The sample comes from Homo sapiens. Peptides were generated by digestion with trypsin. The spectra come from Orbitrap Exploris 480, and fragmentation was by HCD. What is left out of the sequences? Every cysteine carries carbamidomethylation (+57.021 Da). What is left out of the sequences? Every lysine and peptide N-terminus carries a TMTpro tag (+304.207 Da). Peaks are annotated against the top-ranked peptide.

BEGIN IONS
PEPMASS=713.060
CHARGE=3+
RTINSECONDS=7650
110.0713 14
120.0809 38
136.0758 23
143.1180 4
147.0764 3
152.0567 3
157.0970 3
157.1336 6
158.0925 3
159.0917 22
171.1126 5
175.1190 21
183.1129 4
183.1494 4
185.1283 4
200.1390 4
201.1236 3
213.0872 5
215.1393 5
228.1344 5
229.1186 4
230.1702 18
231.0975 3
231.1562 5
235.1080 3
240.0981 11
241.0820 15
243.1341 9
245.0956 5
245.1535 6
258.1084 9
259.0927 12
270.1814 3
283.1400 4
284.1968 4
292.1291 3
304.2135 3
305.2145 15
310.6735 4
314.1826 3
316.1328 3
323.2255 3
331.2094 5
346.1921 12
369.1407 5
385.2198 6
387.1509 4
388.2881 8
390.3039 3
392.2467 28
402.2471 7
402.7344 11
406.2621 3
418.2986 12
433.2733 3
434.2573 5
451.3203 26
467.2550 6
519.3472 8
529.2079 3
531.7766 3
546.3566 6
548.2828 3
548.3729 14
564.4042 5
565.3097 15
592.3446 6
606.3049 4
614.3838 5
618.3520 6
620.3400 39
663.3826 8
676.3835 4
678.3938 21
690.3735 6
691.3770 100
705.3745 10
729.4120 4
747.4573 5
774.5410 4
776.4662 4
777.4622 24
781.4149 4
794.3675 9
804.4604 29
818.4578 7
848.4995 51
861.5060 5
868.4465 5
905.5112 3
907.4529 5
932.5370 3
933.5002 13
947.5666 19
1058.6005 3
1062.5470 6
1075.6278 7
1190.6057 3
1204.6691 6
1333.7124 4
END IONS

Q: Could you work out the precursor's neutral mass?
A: Neutral mass: 2136.158 Da; formula: (m/z − 1.00728) × 3.

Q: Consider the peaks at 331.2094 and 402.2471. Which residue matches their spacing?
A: They sit 71.0377 apart, and that matches alanine (A) (residue mass 71.0371).

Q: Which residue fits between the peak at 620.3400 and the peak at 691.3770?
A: The match is alanine (A): gap 71.0370, residue mass 71.0371.

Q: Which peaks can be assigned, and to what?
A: 136.0758 = Y immonium; 143.1180 = internal-VA-CO; 157.0970 = internal-GV; 157.1336 = internal-AI-CO; 158.0925 = y1-NH3; 171.1126 = internal-VA; 175.1190 = y1; 185.1283 = internal-AI; 200.1390 = internal-QV-CO; 215.1393 = internal-IE-CO; 228.1344 = internal-QV; 231.0975 = internal-EE-CO; 235.1080 = internal-YA; 240.0981 = internal-EQ-H2O; 241.0820 = internal-EE-H2O; 243.1341 = internal-IE; 258.1084 = internal-EQ; 259.0927 = internal-EE; 270.1814 = internal-VAV; 284.1968 = internal-AVI; 292.1291 = internal-YAG; 305.2145 = whole tag; 314.1826 = y3-NH3; 331.2094 = y3; 369.1407 = internal-EEQ-H2O; 385.2198 = y4-NH3; 387.1509 = internal-EEQ; 392.2467 = b1; 402.2471 = y4; 548.2828 = y5-NH3; 565.3097 = y5; 592.3446 = a3; 620.3400 = b3; 663.3826 = a4; 678.3938 = y6; 691.3770 = b4; 776.4662 = a5; 777.4622 = y7; 804.4604 = b5; 848.4995 = y8; 905.5112 = a6; 933.5002 = b6; 947.5666 = y9; 1058.6005 = y10-NH3; 1062.5470 = b7; 1075.6278 = y10; 1190.6057 = b8; 1204.6691 = y11; 1333.7124 = y12

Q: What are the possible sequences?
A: SPMAIEEQVAVIYAGVR
Estimated confidence: 0.99